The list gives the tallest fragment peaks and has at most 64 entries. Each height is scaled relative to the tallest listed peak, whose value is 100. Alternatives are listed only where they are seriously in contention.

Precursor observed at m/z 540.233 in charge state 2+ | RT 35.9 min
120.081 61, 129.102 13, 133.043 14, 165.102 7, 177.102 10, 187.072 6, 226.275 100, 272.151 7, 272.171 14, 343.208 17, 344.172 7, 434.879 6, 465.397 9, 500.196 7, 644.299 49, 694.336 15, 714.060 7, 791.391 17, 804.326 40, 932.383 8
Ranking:
#1 AGFC[Carbamidomethyl]GEDAPR (90%)
Molecular formula: C44H66N14O16S | Bond coverage: 4 of 9 | Taxon: Chlamydomonas reinhardtii | Order not fixed by the main ion series: A1-F3, G5-D7, P9-R10
Fragment ions:
120.081 61 [imm(F)], 129.102 13 [unknown], 133.043 14 [imm(C(cam))], 165.102 7 [unknown], 177.102 10 [unknown], 187.072 6 [internal GE], 226.275 100 [unknown], 272.151 7 [unknown], 272.171 14 [y2], 343.208 17 [y3], 344.172 7 [unknown], 434.879 6 [unknown], 465.397 9 [unknown], 500.196 7 [unknown], 644.299 49 [y6], 694.336 15 [unknown], 714.060 7 [unknown], 791.391 17 [unknown], 804.326 40 [y7], 932.383 8 [unknown]

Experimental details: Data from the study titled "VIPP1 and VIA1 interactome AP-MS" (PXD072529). Organisms in this study: Synechocystis sp. PCC 6803 and Chlamydomonas reinhardtii. Experimental condition: extract: co-immunoprecipitation eluate, in-gel trypsin digest. The peptides result from digestion with trypsin. Fragmentation = HCD.